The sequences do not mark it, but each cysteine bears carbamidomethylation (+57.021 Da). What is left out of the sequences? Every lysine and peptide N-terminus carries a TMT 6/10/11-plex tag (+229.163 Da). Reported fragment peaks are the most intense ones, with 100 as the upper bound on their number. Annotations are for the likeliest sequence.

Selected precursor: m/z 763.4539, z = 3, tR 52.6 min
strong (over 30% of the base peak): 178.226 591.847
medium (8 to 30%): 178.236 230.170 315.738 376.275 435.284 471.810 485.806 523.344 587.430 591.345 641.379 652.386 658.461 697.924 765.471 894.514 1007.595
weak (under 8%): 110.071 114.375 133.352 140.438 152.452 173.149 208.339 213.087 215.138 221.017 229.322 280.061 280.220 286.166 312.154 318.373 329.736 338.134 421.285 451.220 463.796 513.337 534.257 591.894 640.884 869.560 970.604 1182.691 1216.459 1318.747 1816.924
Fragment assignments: b(7)++ at 591.85, y(3)+ at 652.39, y(2)+ at 523.34, y(1)+ at 376.28, b(8)++ at 641.38, b(5)++ at 485.81, y(5)+ at 894.51, y(4)+ at 765.47, tag ion at 230.17, b(9)++ at 697.92, b(4)++ at 435.28, b(2)+ at 658.46, b(1)+ at 587.43, y(6)+ at 1007.60, PD internal at 213.09, PDV internal at 312.15, y(9)+ at 1318.75, b(7)+ at 1182.69, b(4)+ at 869.56, b(5)+ at 970.60, b(2)++ at 329.74
Likeliest peptide: KAPNTPDVLEIEFK
Assignment confidence: secure, 99%
Mods: only the fixed ones
Chemical formula: C97[13C]12H177N20[15N]3O29
Monoisotopic mass: 2287.3396 Da
Mass error: +0.1 ppm
Explained intensity: 62%
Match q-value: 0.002
From protein: Argininosuccinate synthase (Ass1, P09034)
Taxon: Rattus norvegicus
Measured neutral mass: 2287.340 Da
Specificity: one end was not made by the enzyme
Residues whose order the peaks leave open: P3-N4, P6-D7

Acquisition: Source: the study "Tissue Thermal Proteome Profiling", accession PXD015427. The sample was taken from Rattus norvegicus. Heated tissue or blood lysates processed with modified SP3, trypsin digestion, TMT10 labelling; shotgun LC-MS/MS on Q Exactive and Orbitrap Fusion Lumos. Enzymatic digestion was performed using trypsin. MS2 fragmentation method: HCD.